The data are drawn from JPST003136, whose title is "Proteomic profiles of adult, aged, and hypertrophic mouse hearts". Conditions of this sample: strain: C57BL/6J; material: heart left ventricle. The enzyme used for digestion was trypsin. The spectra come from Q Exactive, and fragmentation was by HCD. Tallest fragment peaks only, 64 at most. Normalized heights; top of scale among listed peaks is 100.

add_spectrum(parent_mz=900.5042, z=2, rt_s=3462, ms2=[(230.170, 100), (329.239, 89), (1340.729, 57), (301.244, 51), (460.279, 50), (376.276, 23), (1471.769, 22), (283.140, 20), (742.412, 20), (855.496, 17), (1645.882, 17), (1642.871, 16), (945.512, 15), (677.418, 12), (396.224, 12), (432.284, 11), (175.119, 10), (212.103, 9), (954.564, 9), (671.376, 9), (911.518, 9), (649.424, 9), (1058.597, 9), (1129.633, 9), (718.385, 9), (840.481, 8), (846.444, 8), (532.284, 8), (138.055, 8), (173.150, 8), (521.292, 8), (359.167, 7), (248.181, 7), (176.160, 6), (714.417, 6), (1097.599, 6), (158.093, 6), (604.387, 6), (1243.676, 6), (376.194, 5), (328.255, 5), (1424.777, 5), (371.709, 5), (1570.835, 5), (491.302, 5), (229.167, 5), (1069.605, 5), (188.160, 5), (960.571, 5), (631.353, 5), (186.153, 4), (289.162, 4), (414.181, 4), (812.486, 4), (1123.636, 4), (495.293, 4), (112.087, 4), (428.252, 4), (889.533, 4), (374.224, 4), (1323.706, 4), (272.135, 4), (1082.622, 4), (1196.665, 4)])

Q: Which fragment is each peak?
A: 175.12 y1 +R; 289.16 y3 +GG; 376.19 y4 +S; 532.28 y6 +GV; 631.35 y7 +V; 718.39 y8 +S; 846.44 y9 +Q; 945.51 y10 +V; 1058.60 y11 +I; 1129.63 y12 +A; 1243.68 y13 +N; 1340.73 y14 +P; 1471.77 y15 +M; 329.24 b1 +(tmt)-V; 460.28 b2 +M; 671.38 b4 +PN; 742.41 b5 +A; 855.50 b6 +I; 954.56 b7 +V; 1082.62 b8 +Q; 158.09 y1-NH3; 272.14 y3-NH3; 359.17 y4-NH3; 521.29 y11-NH3²⁺; 1323.71 y14-NH3; 301.24 a1; 432.28 a2; 714.42 a5; 212.10 internal PN; 283.14 internal PNA; 396.22 internal PNAI; 414.18 internal MPNA; 428.25 internal IVQS; 495.29 internal PNAIV; 112.09 immonium R-NH3; 230.17 tag ion

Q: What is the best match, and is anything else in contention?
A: (tmt)-VMPNAIVQSVGVSGGR
Certainty: very strong, 99%

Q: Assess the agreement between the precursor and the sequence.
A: Taking 900.5036 as the calculated m/z, the error equals +0.7 ppm.

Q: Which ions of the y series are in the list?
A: y1, y3, y4, y6, y7, y8, y9, y10, y11, y12, y13, y14 and y15.

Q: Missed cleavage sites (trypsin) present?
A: Zero missed sites.

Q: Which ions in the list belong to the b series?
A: b1, b2, b4, b5, b6, b7 and b8.